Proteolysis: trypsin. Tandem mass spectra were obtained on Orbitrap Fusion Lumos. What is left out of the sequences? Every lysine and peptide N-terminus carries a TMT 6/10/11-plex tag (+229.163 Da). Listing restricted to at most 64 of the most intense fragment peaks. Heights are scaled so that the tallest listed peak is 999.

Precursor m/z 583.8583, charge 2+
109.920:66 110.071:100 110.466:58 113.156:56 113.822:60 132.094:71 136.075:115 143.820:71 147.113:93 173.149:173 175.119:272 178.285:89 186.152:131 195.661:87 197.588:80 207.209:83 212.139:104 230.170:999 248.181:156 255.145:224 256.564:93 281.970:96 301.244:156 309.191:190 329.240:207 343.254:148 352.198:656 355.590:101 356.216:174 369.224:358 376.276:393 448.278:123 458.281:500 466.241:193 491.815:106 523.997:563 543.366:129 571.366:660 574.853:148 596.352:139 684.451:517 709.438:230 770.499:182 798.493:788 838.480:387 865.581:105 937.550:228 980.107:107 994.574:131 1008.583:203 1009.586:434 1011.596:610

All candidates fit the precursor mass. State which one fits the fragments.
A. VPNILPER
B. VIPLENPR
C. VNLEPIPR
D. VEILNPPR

D, that is, VEILNPPR. Matched b and y ion counts: 3 for A, 3 for B, 3 for C and 10 for D.

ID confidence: 0.99
Peaks accounted for: 175.119: y1, 230.170: tag ion, 255.145: y2-NH3, 301.244: a1, 329.240: b1, 352.198: y3-NH3, 356.216: EIL internal, 369.224: y3, 458.281: b2, 466.241: y4-NH3, 543.366: a3, 571.366: b3, 574.853: p-H2O^2+, 596.352: y5, 684.451: b4, 709.438: y6, 770.499: a5, 798.493: b5, 838.480: y7